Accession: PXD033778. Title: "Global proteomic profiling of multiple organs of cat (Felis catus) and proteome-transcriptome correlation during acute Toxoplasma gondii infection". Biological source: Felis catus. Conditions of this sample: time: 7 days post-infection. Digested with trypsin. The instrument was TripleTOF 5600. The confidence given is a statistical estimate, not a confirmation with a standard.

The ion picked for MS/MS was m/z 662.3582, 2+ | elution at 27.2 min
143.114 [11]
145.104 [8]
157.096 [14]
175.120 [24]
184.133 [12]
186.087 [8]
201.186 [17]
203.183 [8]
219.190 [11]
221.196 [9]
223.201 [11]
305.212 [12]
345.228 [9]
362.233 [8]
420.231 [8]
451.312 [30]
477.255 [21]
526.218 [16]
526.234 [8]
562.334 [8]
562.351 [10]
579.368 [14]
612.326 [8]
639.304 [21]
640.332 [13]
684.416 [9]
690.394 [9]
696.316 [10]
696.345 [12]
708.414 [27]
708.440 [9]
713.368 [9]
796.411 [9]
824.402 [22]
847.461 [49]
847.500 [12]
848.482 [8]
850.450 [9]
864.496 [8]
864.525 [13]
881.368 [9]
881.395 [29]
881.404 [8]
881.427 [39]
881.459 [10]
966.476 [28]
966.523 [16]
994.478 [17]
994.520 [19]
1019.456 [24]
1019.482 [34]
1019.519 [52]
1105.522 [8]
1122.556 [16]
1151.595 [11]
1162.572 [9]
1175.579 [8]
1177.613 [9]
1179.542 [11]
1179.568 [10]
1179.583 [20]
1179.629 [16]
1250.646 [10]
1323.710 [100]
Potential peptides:
* (+304.21)-GDYPLEAVR [good]
Monoisotopic mass: 1322.7137 Da | Error: -9.0 ppm | Matched intensity: 16% | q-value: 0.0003
Ion assignments: 175.120 -> y1; 305.212 -> whole tag; 345.228 -> y3; 362.233 -> b1; 477.255 -> b2; 612.326 -> a3; 640.332 -> b3; 684.416 -> y6; 847.461 -> y7; 850.450 -> b5